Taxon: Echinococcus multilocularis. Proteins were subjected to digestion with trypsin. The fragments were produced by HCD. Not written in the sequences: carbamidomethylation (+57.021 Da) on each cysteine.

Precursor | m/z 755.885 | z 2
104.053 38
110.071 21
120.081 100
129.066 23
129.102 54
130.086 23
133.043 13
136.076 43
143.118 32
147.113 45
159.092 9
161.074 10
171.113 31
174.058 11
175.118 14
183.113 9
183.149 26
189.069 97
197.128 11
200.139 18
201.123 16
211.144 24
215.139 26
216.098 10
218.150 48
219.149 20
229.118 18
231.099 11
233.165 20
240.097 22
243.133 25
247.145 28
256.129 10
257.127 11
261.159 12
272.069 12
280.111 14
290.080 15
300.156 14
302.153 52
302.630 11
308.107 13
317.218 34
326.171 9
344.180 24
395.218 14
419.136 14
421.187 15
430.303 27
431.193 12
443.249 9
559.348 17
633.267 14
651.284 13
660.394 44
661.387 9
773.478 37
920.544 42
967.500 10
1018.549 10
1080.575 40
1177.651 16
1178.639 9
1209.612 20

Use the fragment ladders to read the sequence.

The 2+ precursor ion, m/z 755.885, has neutral mass 1509.755 Da.

Stepping through the y ions from the C-terminus, beginning from water plus a proton (19.018):
y1 147.113: +128.095 = K
y2 218.150: +71.037 = A
y3 317.218: +99.068 = V
y4 430.303: +113.085 = L/I
y5 559.348: +129.045 = E
y6 660.394: +101.046 = T
y7 773.478: +113.084 = L/I
y8 920.544: +147.066 = F
y9 1080.575: +160.031 = C(+57.02)
y10 1209.612: +129.037 = E
The gap from the last y ion to the whole peptide (MH+) is 301.15, which corresponds to a gap, left open

The b series goes from the N-terminus, and its starting value is a proton (1.007):
b2 189.069: +188.062 = maybe G + M, or S + T; order not shown
b3 302.153: +113.084 = L/I
b4 431.193: +129.040 = E

These singly charged ions give only part of the sequence: (188.062 Da)LECFLTELVAK. Mass does not tell L from I, so L stands for either.

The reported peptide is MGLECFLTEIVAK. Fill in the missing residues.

188.062: MG, 188.062 by calculation
Its calculated mass is 1509.757 Da, and the precursor gives 1509.755.

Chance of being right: 0.99
Assignments:
104.05 M immonium
120.08 F immonium
129.10 y1-H2O
130.09 y1-NH3
133.04 C(cam) immonium
143.12 GL-CO internal
147.11 y1
161.07 a2
171.11 GL internal
189.07 b2
197.13 LT-H2O internal
200.14 y2-H2O
201.12 y2-NH3
215.14 LT internal
218.15 y2
231.10 TE internal
233.17 FL-CO internal
243.13 LE internal
261.16 FL internal
272.07 EC-H2O internal
280.11 CF-CO internal
290.08 EC internal
300.16 GLE internal
302.15 b3
308.11 CF internal
317.22 y3
326.17 LTE-H2O internal
344.18 LTE internal
421.19 CFL internal
430.30 y4
431.19 b4
443.25 TEIV internal
559.35 y5
660.39 y6
773.48 y7
920.54 y8
1080.58 y9
1209.61 y10